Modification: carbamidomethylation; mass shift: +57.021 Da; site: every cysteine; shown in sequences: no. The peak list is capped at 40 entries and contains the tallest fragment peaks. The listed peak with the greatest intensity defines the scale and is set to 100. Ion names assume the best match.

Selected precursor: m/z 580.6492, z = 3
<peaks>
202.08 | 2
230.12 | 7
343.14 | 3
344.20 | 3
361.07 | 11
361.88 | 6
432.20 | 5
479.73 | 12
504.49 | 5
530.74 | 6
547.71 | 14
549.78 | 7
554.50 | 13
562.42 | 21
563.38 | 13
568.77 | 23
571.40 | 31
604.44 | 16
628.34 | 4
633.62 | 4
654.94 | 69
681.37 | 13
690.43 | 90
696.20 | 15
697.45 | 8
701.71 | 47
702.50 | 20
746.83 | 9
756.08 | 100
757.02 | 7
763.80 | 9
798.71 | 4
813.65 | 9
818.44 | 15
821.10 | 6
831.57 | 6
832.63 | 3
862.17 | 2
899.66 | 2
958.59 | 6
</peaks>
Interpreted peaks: y8 958.59, y8^2 479.73, y9^2 547.71, y10^2 604.44, y11^2 654.94, y12^2 690.43, y13^2 756.08, y14^2 813.65, b2 230.12, b3 361.07, b4 432.20, y12-H2O^2 681.37, y13-H2O^2 746.83, b3-H2O 343.14, b6-H2O 628.34, a2 202.08
Best candidate: NDMATIK(+8)PEEIVHVK(+8) (0.99)
PTMs: a heavy SILAC label on K7 and a heavy SILAC label on K15 | Monoisotopic mass: 1738.9259 Da | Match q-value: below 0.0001 | Protein: Cmp binding factor 1 (NWMN_1734, A0A0H3KHB0) | Species: Staphylococcus aureus | Measured neutral mass: 1738.926 Da

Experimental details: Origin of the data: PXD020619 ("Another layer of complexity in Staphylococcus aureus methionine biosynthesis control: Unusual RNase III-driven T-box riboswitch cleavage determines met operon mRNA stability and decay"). Derived from Staphylococcus aureus subsp. aureus str. Newman. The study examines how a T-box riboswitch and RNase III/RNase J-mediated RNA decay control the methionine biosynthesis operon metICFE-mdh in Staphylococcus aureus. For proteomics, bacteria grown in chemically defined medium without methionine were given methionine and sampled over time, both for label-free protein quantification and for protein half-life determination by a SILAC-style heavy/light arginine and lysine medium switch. Recorded for this sample: strain: Newman; material: cells; medium: chemically defined medium without methionine; treatment: methionine addition after methionine deprivation; dose: 10 mM methionine. The sample was digested using trypsin. Expect fragment mass errors of up to 0.5 m/z.